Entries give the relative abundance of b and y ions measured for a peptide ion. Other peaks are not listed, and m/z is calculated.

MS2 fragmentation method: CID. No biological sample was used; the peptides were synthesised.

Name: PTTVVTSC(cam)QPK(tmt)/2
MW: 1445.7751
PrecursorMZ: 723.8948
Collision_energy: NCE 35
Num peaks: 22
300.155 4 b3
376.276 18 y1
399.224 12 b4
473.328 100 y2
475.252 6 y6²⁺
498.292 16 b5
524.787 13 y7²⁺
574.321 3 y8²⁺
599.340 12 b6
601.387 23 y3
624.845 8 y9²⁺
675.368 8 y10²⁺
686.372 11 b7
761.418 25 y4
846.403 5 b8
848.450 41 y5
949.497 68 y6
974.461 27 b9
1048.566 29 y7
1071.514 4 b10
1147.634 4 y8
1248.682 2 y9

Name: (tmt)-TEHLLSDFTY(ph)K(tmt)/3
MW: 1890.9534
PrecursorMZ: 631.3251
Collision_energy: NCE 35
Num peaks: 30
299.163 13 b3²⁺
331.218 2 b1
355.705 40 b4²⁺
360.680 9 y3²⁺
376.276 31 y1
412.247 28 b5²⁺
434.214 25 y4²⁺
455.763 12 b6²⁺
460.260 9 b2
491.728 2 y5²⁺
513.277 75 b7²⁺
535.244 6 y6²⁺
586.811 18 b8²⁺
591.786 12 y7²⁺
597.319 35 b3
619.305 100 y2
637.335 1 b9²⁺
648.328 3 y8²⁺
710.403 20 b4
716.857 2 y9²⁺
720.353 45 y3
758.850 4 b10²⁺
823.488 18 b5
867.422 31 y4
910.520 4 b6
982.448 11 y5
1025.547 13 b7
1069.480 17 y6
1172.615 2 b8
1182.565 2 y7

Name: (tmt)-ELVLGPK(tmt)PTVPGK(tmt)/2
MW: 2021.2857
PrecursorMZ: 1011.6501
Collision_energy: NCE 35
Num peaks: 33
359.213 17 b1
376.276 17 y1
433.297 4 y2
472.297 29 b2
530.350 100 y3
571.365 45 b3
598.394 3 b7²⁺
629.418 5 y4
641.418 16 y8²⁺
646.921 2 b8²⁺
669.929 33 y9²⁺
684.449 49 b4
697.445 6 b9²⁺
726.471 24 y10²⁺
730.466 2 y5
741.471 27 b5
746.979 20 b10²⁺
776.005 8 y11²⁺
795.505 2 b11²⁺
824.016 3 b12²⁺
827.519 45 y6
832.547 26 y12²⁺
838.524 3 b6
1184.777 3 y7
1195.781 39 b7
1281.829 30 y8
1338.851 69 y9
1393.882 13 b9
1451.935 30 y10
1492.950 87 b10
1551.003 13 y11
1647.025 3 b12
1664.088 5 y12

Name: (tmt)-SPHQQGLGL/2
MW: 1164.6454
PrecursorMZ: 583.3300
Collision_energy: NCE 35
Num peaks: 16
189.123 1 y2
317.202 4 b1
340.190 12 b4²⁺
359.229 1 y4
404.219 32 b5²⁺
432.730 100 b6²⁺
487.287 8 y5
489.272 90 b7²⁺
517.783 50 b8²⁺
551.314 29 b3
615.346 5 y6
679.372 21 b4
752.405 1 y7
807.431 7 b5
849.458 3 y8
864.453 2 b6

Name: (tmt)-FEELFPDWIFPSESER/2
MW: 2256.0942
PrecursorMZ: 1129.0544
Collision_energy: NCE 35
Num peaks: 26
377.239 6 b1
391.194 4 y3
506.281 13 b2
607.268 9 y5
635.324 45 b3
681.820 3 y11²⁺
704.321 21 y6
748.408 56 b4
851.389 23 y7
876.417 1 y14²⁺
895.476 68 b5
940.939 4 y15²⁺
964.473 8 y8
992.529 2 b6
1107.556 67 b7
1150.553 100 y9
1265.580 8 y10
1293.635 8 b8
1362.632 75 y11
1406.719 16 b9
1509.701 26 y12
1553.788 15 b10
1622.785 10 y13
1751.828 6 y14
1866.915 1 b13
1880.870 6 y15

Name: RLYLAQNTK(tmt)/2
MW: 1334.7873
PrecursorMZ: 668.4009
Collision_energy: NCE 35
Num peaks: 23
270.192 4 b2
309.192 1 b5²⁺
360.216 1 y4²⁺
373.221 2 b6²⁺
376.276 43 y1
430.243 2 b7²⁺
433.256 10 b3
452.277 6 y6²⁺
477.323 25 y2
480.767 4 b8²⁺
533.808 6 y7²⁺
546.340 16 b4
590.350 26 y8²⁺
591.366 47 y3
617.377 25 b5
719.425 25 y4
745.436 12 b6
790.462 33 y5
859.478 9 b7
903.546 19 y6
960.526 19 b8
1066.609 21 y7
1179.693 100 y8

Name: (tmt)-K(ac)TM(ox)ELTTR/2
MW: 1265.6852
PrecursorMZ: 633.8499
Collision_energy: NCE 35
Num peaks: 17
276.167 6 y2
377.214 7 y3
389.204 5 b4²⁺
400.276 39 b1
445.746 1 b5²⁺
490.298 100 y4
496.270 8 b6²⁺
501.323 11 b2
546.794 3 b7²⁺
619.341 7 y5
648.359 4 b3
766.376 6 y6
777.401 61 b4
867.424 27 y7
890.485 30 b5
991.533 18 b6
1092.581 13 b7

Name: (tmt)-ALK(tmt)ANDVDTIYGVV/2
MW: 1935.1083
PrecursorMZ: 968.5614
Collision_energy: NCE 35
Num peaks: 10
301.207 18 b1
585.866 6 b7²⁺
643.379 47 b8²⁺
693.903 41 b9²⁺
750.445 65 b10²⁺
818.461 12 y13²⁺
831.977 65 b11²⁺
860.488 100 b12²⁺
910.022 82 b13²⁺
1071.656 12 b6

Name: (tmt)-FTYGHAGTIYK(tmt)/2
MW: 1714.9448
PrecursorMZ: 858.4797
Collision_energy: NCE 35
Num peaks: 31
376.276 36 y1
377.239 25 b1
405.750 1 y5²⁺
418.219 3 b5²⁺
441.268 1 y6²⁺
453.737 2 b6²⁺
478.286 29 b2
482.248 3 b7²⁺
509.798 5 y7²⁺
532.772 3 b8²⁺
538.309 6 y8²⁺
539.339 57 y2
589.314 4 b9²⁺
619.840 4 y9²⁺
641.350 27 b3
652.423 24 y3
670.845 11 b10²⁺
698.371 45 b4
753.471 18 y4
810.492 100 y5
835.430 65 b5
881.529 69 y6
906.467 49 b6
963.489 9 b7
1018.588 37 y7
1064.536 12 b8
1075.610 44 y8
1177.620 22 b9
1238.673 24 y9
1339.721 24 y10
1340.684 33 b10